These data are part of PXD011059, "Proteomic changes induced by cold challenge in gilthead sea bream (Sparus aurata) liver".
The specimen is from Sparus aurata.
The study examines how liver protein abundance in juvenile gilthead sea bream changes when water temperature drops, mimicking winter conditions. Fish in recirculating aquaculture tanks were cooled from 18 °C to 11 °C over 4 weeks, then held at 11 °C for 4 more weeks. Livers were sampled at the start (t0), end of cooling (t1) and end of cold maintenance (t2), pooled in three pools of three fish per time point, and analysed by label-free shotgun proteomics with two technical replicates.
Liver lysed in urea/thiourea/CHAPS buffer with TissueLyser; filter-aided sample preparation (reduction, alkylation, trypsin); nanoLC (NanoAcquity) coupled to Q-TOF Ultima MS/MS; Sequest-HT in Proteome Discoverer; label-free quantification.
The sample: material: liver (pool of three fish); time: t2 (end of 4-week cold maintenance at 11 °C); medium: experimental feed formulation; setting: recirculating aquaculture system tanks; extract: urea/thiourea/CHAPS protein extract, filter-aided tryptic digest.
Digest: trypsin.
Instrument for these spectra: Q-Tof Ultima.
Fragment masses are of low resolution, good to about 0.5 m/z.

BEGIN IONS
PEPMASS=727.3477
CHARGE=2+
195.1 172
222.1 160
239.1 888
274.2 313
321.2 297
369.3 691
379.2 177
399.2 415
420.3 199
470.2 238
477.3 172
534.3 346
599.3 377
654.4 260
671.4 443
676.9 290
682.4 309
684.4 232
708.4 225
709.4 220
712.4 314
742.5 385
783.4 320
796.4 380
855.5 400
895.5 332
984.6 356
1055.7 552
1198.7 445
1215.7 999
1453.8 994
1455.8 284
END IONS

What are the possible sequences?
THC(+57.02)AEIAHNVSSK - almost certain, 99%

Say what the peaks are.
222.1	b2-NH3
239.1	b2
321.2	y3
399.2	b3
420.3	y4
470.2	b4
534.3	y5
599.3	b5
654.4	y6-NH3 or b12²⁺
671.4	y6
676.9	y12²⁺
684.4	a6
712.4	b6
742.5	y7
783.4	b7
855.5	y8
984.6	y9
1055.7	y10
1198.7	y11-NH3
1215.7	y11

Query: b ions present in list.
b2, b3, b4, b5, b6 and b7.

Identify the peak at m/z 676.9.
m/z 676.9 is assigned as y12²⁺, that is, the last 12 residues (HCAEIAHNVSSK), charge 2+.

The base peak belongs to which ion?
m/z 1215.7 represents y11, namely the last 11 residues (CAEIAHNVSSK), charge 1+.